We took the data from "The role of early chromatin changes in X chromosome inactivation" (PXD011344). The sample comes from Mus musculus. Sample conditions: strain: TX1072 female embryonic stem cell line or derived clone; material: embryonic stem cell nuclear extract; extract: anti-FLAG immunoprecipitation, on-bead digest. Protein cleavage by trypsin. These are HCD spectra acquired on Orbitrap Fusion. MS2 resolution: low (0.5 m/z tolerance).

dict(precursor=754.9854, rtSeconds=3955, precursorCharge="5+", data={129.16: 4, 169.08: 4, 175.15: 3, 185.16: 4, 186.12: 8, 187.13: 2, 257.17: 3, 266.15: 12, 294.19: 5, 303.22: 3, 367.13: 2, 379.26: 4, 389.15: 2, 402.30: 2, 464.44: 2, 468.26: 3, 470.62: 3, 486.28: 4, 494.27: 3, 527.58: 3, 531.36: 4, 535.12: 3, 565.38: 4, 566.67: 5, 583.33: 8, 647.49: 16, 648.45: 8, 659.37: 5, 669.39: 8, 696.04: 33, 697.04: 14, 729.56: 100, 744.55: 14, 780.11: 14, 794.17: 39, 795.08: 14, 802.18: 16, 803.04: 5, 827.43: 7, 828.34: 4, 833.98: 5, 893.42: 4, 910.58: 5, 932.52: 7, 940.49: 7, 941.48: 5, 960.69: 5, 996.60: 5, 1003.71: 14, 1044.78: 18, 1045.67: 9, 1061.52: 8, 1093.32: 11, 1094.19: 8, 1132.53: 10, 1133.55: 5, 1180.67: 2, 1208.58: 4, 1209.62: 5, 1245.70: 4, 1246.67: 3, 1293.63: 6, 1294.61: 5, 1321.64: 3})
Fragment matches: 175.15 is y1; 303.22 is y2; 402.30 is y3; 932.52 is y8; 1061.52 is y9; 531.36 is y9++; 1132.53 is y10; 1245.70 is y11; 802.18 is y14++; 960.69 is y17++; 1044.78 is y19++; 129.16 is b2; 266.15 is b3; 379.26 is b4; 494.27 is b5; 565.38 is b6; 1293.63 is b13; 647.49 is b13++; 696.04 is b14++; 744.55 is b15++; 794.17 is b16++; 583.33 is y5-H2O; 827.43 is y7-H2O; 1093.32 is y20++ or y31+++; 828.34 is y7-H2O 13C; 1246.67 is y11 13C; 1294.61 is b13 13C
Proposed sequence: AGHLDAEASGLRDPPVPPATTDPFLLAESDEAKVQR (prob. 99%)
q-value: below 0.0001
Species: Mus musculus